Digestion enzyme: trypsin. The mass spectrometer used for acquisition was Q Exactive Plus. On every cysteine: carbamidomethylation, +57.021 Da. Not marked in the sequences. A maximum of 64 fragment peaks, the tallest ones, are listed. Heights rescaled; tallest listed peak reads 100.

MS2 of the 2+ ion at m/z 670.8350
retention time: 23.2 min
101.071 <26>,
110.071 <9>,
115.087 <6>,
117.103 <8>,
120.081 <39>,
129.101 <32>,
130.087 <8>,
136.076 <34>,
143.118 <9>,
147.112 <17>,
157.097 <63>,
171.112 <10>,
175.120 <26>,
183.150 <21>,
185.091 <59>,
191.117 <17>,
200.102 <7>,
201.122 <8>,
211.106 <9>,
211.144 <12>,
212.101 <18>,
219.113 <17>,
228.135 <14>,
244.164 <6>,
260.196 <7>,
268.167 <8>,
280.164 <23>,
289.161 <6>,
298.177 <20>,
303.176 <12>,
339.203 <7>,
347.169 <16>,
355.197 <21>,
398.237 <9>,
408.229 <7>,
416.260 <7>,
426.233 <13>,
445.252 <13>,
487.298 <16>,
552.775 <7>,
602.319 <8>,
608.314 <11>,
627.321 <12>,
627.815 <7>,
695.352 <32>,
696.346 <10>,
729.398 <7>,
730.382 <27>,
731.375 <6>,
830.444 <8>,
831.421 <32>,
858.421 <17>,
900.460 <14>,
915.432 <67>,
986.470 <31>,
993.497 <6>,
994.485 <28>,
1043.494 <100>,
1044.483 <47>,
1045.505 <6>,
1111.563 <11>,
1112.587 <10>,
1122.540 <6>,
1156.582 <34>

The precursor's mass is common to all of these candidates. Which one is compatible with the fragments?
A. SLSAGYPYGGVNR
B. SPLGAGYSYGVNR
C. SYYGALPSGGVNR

Selected: B, SPLGAGYSYGVNR. Matched fragment ions of the b and y series: 5 for A, 15 for B and 4 for C.

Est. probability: 99%
Fragment assignments: 136.076 = immonium Y, 143.118 = int(LG-CO), 157.097 = a2, 171.112 = int(LG), 175.120 = y1, 183.150 = int(PL-CO), 185.091 = b2, 211.144 = int(PL), 268.167 = int(PLG), 280.164 = b3-H2O, 289.161 = y2, 298.177 = b3, 339.203 = int(PLGA), 355.197 = b4, 398.237 = a5, 408.229 = b5-H2O, 426.233 = b5, 445.252 = y4, 608.314 = y5, 627.321 = y12^2+, 695.352 = y6, 858.421 = y7, 915.432 = y8, 986.470 = y9, 1043.494 = y10, 1156.582 = y11